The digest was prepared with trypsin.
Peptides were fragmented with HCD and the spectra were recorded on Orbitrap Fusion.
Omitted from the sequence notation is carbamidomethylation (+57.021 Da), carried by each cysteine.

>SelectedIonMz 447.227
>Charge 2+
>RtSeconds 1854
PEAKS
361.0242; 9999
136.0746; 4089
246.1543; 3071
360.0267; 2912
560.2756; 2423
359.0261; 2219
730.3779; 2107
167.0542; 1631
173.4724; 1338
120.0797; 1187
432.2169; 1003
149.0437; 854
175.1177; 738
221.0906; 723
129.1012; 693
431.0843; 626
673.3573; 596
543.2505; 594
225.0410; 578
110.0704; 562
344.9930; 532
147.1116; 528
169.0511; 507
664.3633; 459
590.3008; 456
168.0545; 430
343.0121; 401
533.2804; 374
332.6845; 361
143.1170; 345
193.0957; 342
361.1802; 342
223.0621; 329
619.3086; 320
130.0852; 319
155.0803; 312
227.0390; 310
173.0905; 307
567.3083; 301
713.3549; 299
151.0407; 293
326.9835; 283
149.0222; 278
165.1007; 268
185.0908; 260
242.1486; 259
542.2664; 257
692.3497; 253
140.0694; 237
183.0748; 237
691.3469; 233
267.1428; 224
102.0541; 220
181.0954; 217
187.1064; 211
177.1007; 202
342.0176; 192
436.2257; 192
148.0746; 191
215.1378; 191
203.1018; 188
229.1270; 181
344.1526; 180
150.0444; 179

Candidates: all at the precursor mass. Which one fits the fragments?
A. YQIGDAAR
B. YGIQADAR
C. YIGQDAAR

Choice B (YGIQADAR). Matched b and y ions per candidate: 4 for A, 8 for B and 5 for C.

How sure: 0.99
Peak assignments: 136.0746: Imm-Y, 246.1543: y2, 560.2756: y5, 730.3779: y7, 432.2169: y4, 175.1177: y1, 221.0906: b2, 673.3573: y6, 543.2505: y5-NH3, 193.0957: a2, 361.1802: y3, 713.3549: y7-NH3, 542.2664: y5-H2O, 229.1270: y2-NH3, 344.1526: y3-NH3